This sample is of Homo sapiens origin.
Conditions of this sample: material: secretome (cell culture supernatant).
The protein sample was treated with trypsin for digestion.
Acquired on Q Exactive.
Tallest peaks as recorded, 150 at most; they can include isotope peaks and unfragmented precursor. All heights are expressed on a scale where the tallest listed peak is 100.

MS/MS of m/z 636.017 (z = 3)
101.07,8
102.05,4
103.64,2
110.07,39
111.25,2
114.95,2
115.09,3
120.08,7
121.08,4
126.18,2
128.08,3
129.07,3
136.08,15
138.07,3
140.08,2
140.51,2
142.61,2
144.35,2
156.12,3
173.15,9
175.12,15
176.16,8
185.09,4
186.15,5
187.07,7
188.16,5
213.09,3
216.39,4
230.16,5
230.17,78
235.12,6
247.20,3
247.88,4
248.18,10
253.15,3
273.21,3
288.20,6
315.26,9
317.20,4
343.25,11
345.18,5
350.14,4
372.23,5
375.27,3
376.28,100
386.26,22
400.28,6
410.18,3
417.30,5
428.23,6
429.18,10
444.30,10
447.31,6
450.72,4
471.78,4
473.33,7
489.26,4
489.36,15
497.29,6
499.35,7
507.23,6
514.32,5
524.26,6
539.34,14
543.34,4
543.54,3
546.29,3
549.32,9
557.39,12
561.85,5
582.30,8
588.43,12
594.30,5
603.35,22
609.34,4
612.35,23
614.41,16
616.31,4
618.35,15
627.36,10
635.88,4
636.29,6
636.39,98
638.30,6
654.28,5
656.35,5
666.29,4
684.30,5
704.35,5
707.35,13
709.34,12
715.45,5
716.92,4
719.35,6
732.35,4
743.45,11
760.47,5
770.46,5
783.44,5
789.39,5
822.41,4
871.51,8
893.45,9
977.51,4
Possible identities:
* [TMT6plex]-ITLGEQAAALANPHDR (99%)
Modified residues: a TMT 6/10/11-plex tag on the N-terminus | Calculated mass: 1905.0271 Da | Organism: Homo sapiens
Annotated peaks: imm Q (101.07) | imm E (102.05) | imm H (110.07) | y1 (175.12) | whole tag (230.17) | a1 (315.26) | b1 (343.25) | y3-NH3 (410.18) | b2 (444.30) | y4-NH3 (507.23) | y4 (524.26) | b3 (557.39) | y11++ (582.30) | b4 (614.41) | y5 (638.30) | y6 (709.34) | a5 (715.45) | b5 (743.45) | y7 (822.41) | b6 (871.51) | y8 (893.45)